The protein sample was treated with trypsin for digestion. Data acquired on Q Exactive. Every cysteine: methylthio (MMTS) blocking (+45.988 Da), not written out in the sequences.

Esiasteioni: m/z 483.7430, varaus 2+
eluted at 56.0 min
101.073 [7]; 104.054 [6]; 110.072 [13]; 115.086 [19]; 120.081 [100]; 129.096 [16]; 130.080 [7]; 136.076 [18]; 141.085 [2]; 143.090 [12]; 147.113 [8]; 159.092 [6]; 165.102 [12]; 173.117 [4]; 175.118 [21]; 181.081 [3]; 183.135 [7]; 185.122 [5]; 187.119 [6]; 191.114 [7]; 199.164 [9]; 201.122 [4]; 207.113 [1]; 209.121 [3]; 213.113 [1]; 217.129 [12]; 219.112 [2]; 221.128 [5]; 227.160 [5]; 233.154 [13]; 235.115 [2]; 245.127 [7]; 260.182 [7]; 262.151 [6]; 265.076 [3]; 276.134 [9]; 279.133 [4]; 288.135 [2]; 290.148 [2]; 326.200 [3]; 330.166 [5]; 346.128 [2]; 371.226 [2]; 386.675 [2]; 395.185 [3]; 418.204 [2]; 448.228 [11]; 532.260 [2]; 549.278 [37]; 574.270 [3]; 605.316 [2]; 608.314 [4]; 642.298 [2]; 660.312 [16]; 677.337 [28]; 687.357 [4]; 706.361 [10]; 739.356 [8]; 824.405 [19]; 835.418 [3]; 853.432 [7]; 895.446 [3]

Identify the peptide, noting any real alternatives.
AAFQTWSR [0.99]

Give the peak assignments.
175.12 y1, 262.15 y2, 448.23 y3, 549.28 y4, 677.34 y5, 824.41 y6, 895.45 y7, 290.15 b3, 418.20 b4, 245.13 y2-NH3, 532.26 y4-NH3, 660.31 y5-NH3, 330.17 y5-H2O^2, 115.09 a2, 219.11 int(AF), 276.13 int(FQ), 288.14 int(TW), 120.08 imm F, 159.09 imm W

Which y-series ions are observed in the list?
y1, y2, y3, y4, y5, y6 and y7.

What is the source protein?
Aldehyde dehydrogenase 9 family member A1 (ALDH9A1, A0A8V0Y9P9), residues 145 to 152.

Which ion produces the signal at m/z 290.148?
Assignment for m/z 290.148: b3, i.e. the first 3 residues (AAF), charge 1+.